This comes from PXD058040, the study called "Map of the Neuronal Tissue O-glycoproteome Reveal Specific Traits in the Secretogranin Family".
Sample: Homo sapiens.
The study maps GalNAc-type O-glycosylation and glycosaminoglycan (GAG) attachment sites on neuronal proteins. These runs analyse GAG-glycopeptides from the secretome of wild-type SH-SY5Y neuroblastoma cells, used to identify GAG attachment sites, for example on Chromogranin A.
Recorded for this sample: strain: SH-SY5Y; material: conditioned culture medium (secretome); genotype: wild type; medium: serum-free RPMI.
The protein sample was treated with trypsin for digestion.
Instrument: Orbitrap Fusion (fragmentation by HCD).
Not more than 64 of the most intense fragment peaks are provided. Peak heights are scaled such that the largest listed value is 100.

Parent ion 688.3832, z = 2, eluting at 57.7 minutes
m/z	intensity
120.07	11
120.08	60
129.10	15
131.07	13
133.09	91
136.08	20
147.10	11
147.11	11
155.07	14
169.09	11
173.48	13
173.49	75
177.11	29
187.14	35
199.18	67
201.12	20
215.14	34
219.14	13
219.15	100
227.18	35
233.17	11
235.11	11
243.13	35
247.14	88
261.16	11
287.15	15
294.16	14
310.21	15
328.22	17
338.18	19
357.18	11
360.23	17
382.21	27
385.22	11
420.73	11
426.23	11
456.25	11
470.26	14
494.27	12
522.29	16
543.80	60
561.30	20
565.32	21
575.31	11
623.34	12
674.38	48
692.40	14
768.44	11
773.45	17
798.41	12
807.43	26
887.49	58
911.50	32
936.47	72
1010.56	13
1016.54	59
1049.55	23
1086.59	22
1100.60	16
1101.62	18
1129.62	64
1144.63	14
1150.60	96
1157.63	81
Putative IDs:
* VFLENVIRDAVT	firm
Elemental formula: C62H102N16O19; Theoretical neutral mass: 1374.7507 Da; Mass error: +0.8 ppm; Share of listed intensity explained: 46%; Bond coverage: 9 of 11; Organism: Homo sapiens; Precursor neutral mass: 1374.752 Da; Specificity: one end was not made by the enzyme; Residues the ladder does not order: V1-F2, R8-D9
Matched peaks:
m/z 120.07: y1
m/z 219.14: y2
m/z 561.30: y5
m/z 674.38: y6
m/z 773.45: y7
m/z 887.49: y8
m/z 1016.54: y9
m/z 1129.62: y10
m/z 247.14: b2
m/z 360.23: b3
m/z 1086.59: b9
m/z 543.80: b9^2
m/z 1157.63: b10
m/z 201.12: y2-18
m/z 219.15: a2
m/z 215.14: LE-28 internal
m/z 233.17: FL-28 internal
m/z 243.13: LE internal
m/z 261.16: FL internal
m/z 357.18: LEN internal
m/z 385.22: IRD internal
m/z 456.25: LENV internal
m/z 120.08: imm. F